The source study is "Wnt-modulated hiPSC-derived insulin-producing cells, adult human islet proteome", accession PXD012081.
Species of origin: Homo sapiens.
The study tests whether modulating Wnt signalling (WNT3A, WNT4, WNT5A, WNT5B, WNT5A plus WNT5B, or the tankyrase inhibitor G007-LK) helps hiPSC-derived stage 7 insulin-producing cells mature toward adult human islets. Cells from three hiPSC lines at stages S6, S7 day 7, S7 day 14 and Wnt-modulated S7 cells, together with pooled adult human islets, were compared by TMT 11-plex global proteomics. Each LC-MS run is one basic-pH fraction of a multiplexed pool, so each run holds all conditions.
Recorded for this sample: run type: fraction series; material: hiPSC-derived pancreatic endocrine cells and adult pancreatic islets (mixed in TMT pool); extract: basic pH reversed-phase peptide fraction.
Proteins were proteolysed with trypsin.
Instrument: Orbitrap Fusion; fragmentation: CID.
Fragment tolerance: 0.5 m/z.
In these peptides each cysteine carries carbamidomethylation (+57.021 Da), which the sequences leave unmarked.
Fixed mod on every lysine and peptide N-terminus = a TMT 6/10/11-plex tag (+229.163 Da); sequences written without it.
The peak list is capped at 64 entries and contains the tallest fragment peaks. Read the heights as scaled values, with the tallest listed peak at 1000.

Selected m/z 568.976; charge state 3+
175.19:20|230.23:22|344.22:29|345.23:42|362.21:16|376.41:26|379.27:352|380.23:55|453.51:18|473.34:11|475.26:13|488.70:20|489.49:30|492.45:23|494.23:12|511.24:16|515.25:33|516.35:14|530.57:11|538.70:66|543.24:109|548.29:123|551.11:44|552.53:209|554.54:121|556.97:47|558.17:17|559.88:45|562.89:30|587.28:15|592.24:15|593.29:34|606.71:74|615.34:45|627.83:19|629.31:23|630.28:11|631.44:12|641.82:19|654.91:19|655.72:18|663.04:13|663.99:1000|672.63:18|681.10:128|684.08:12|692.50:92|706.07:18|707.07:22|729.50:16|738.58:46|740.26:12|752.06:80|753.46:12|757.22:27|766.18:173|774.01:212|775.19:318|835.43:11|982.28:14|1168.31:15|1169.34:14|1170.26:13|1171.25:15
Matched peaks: y1 (175.19); y3 (379.27); y7 2+ (556.97); y9 2+ (681.10); b1 (345.23); b2 (492.45); b3 (593.29); b6 2+ (606.71); b7 2+ (663.99); b8 2+ (692.50); b9 2+ (766.18); y7-NH3 2+ or y7-H2O 2+ (548.29); y3 iso1 (380.23)
Best hit: DFTFNKDGFR
Match confidence: 99%
PTMs: only the fixed ones
Formula: C73[13C]8H119N17[15N]2O21
Theoretical neutral mass: 1703.9037 Da
Share of listed intensity explained: 52%
Cleavages seen: 7 of 9
From protein: Lysosomal alpha-glucosidase (GAA, P10253)
Protein's organism: Homo sapiens
Measured neutral mass: 1703.906 Da
Order not shown by the fragments: F4-K6